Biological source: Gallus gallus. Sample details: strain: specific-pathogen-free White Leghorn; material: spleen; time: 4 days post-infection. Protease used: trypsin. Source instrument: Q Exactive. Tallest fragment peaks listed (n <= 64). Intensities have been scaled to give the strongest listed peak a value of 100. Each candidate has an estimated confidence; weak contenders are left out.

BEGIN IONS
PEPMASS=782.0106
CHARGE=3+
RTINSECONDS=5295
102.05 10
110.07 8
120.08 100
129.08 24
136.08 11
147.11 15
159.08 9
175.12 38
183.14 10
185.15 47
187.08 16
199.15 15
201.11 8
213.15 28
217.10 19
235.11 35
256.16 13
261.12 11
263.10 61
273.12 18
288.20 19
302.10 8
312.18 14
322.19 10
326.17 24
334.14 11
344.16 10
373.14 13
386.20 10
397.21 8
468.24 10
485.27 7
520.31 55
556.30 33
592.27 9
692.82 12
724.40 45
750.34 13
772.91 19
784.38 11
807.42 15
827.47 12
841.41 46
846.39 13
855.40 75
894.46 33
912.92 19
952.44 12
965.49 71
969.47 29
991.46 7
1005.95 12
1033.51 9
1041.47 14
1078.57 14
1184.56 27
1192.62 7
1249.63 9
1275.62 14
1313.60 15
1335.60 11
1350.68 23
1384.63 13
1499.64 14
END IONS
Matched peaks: 175.12 [y1 +R], 312.18 [y2 +H], 556.30 [y4 +PF], 784.38 [y7 +GGN], 841.41 [y8 +G], 969.47 [y9 +Q], 1184.56 [y11 +SQ], 1313.60 [y12 +E], 1384.63 [y13 +A], 692.82 [y13²⁺], 750.34 [y14²⁺ +D], 855.40 [y16²⁺ +PL], 912.92 [y17²⁺ +D], 1005.95 [y19²⁺ +GE], 1041.47 [y20²⁺ +A], 263.10 [b2 +FD], 334.14 [b3 +A], 952.44 [y9-NH3], 846.39 [y16-H2O²⁺], 235.11 [a2], 302.10 [int. GED], 326.17 [int. DPL], 344.16 [int. SQQ], 397.21 [int. PLDA], 102.05 [E immonium], 110.07 [H immonium], 120.08 [F immonium]
Candidate sequences:
* FDAGEDPLDAESQQGGGNPFHR, 99%
Monoisotopic mass: 2343.0152 Da
Mass error: -2.2 ppm
Explained intensity: 50%
Backbone bonds with an ion: 14 of 21
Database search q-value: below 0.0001
Source protein: DnaJ homolog subfamily C member 3 (DNAJC3, Q5ZI13)
Position in protein: 457-478